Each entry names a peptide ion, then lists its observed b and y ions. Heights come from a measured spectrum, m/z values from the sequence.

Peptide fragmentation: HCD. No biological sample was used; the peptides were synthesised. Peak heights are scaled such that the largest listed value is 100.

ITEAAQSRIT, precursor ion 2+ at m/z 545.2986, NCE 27
120.0655 5 y1
215.1390 51 b2
233.1496 6 y2
302.6743 1 y5(2+)
338.1928 2 y6(2+)
344.1816 10 b3
373.7114 1 y7(2+)
389.2507 7 y3
415.2187 14 b4
429.2274 26 b8(2+)
438.2327 7 y8(2+)
476.2827 33 y4
485.7694 6 b9(2+)
486.2558 8 b5
488.7565 13 y9(2+)
604.3413 41 y5
614.3144 2 b6
675.3784 57 y6
746.4155 64 y7
857.4476 21 b8
875.4581 100 y8
970.5316 3 b9
976.5058 40 y9

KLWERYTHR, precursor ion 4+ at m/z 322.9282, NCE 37
156.5926 6 y2(2+)
175.1190 100 y1
288.6481 2 y4(2+)
312.1779 25 y2
366.6986 15 y5(2+)
413.2256 17 y3
431.2199 29 y6(2+)
524.2596 43 y7(2+)
557.3082 2 b4
576.2889 29 y4

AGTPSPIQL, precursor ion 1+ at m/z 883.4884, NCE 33
230.1135 7 b3
260.1605 59 y2
327.1663 5 b4
373.2445 7 y3
414.1983 9 b5
470.2973 100 y4
511.2511 5 b6
557.3293 12 y5
624.3351 11 b7
654.3821 51 y6
752.3937 4 b8
755.4298 6 y7

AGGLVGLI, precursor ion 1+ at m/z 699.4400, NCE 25
132.1019 2 y1
245.1860 1 y2
299.1714 11 b4
302.2074 1 y3
398.2398 46 b5
401.2758 15 y4
455.2613 18 b6
514.3599 1 y5
568.3453 100 b7
571.3813 2 y6

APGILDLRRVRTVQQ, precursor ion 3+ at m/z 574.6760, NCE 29
147.0764 15 y1
169.0972 15 b2
226.1186 10 b3
339.2027 5 b4
567.3137 25 b6
578.3571 100 y9(2+)
635.8705 10 y10(2+)
692.4126 30 y11(2+)
748.9547 10 y12(2+)
777.4653 85 y13(2+)
788.4757 5 b14(2+)
825.9918 20 y14(2+)

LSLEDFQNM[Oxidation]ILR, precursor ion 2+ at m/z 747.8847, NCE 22
175.1190 41 y1
201.1234 20 b2
288.2030 29 y2
314.2074 7 b3
401.2871 20 y3
443.2500 32 b4
526.7633 5 y8(2+)
548.3225 15 y4
558.2770 27 b5
591.2846 17 y9(2+)
647.8267 100 y10(2+)
662.3654 49 y5
691.3427 32 y11(2+)
705.3454 12 b6
790.4240 51 y6
833.4039 12 b7
937.4924 46 y7
947.4469 5 b8
1052.5193 78 y8
1094.4823 7 b9
1181.5619 51 y9
1207.5664 12 b10
1294.6460 12 y10
1320.6504 17 b11
1381.6780 7 y11

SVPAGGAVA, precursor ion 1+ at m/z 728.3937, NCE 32
187.1077 3 b2
189.1234 4 y2
284.1605 5 b3
374.2034 4 y5
445.2405 3 y6
469.2405 2 b6
540.2776 14 b7
542.2933 100 y7
639.3461 3 b8

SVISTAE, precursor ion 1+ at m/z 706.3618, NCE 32
148.0604 24 y1
187.1077 100 b2
219.0975 67 y2
300.1918 52 b3
320.1452 21 y3
387.2238 13 b4
407.1772 26 y4
520.2613 8 y5

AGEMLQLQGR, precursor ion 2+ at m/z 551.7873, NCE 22
129.0659 5 b2
175.1190 8 y1
232.1404 37 y2
258.1085 45 b3
360.1990 34 y3
389.1489 21 b4
423.2367 5 y7(2+)
473.2831 63 y4
487.7580 8 y8(2+)
516.2687 26 y9(2+)
601.3416 100 y5
630.2916 34 b6
714.4257 74 y6
743.3756 26 b7
845.4662 45 y7
871.4342 26 b8

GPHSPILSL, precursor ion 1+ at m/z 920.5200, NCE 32
155.0815 4 b2
219.1339 5 y2
292.1404 41 b3
332.2180 9 y3
379.1725 100 b4
476.2252 8 b5
542.3548 40 y5
589.3093 19 b6
629.3868 13 y6
702.3933 35 b7
766.4457 27 y7
789.4254 22 b8

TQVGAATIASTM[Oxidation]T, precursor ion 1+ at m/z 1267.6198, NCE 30
230.1135 92 b2
267.1009 70 y2
329.1819 51 b3
368.1486 49 y3
386.2034 32 b4
455.1806 26 y4
457.2405 58 b5
526.2177 85 y5
528.2776 92 b6
629.3253 100 b7
639.3018 26 y6
740.3495 28 y7
742.4094 57 b8
813.4465 47 b9

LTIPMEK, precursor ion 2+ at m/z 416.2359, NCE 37
147.1128 16 y1
215.1390 20 b2
252.6280 5 y4(2+)
276.1554 42 y2
407.1959 28 y3
504.2487 100 y4
617.3327 9 y5
718.3804 3 y6

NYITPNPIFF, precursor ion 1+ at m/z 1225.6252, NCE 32
166.0863 1 y1
278.1135 48 b2
313.1547 65 y2
391.1976 47 b3
426.2387 5 y3
492.2453 28 b4
523.2915 100 y4
589.2980 4 b5
637.3344 6 y5
703.3409 3 b6
734.3872 27 y6
800.3937 3 b7
835.4349 8 y7
913.4778 1 b8